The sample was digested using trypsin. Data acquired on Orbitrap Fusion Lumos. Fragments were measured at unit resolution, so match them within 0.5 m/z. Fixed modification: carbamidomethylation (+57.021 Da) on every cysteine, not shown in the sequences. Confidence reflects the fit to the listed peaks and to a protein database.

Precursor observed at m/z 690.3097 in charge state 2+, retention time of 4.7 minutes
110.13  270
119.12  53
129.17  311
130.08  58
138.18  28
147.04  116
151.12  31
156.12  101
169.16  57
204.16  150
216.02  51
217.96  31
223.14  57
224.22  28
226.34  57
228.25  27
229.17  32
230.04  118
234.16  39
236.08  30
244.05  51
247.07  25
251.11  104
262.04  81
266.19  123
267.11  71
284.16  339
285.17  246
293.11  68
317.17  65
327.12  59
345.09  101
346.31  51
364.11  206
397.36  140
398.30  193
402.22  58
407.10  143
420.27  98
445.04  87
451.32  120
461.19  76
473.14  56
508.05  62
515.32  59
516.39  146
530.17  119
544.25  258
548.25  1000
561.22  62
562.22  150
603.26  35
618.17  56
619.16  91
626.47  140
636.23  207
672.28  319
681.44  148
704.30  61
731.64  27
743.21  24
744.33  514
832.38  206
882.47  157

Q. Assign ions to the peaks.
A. 147.04 [y1], 204.16 [y2], 364.11 [y3], 451.32 [y4], 548.25 [y5], 744.33 [y7], 626.47 [y11(2+)], 230.04 [b2], 636.23 [b5], 832.38 [b7], 129.17 [y1-H2O], 530.17 [y5-H2O], 618.17 [b5-H2O], 619.16 [b5-NH3], 681.44 [precursor-H2O(2+)]

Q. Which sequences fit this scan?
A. {"KTCMDPVPSCGK": 0.99}

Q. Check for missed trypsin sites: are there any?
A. The count is 1, after K1.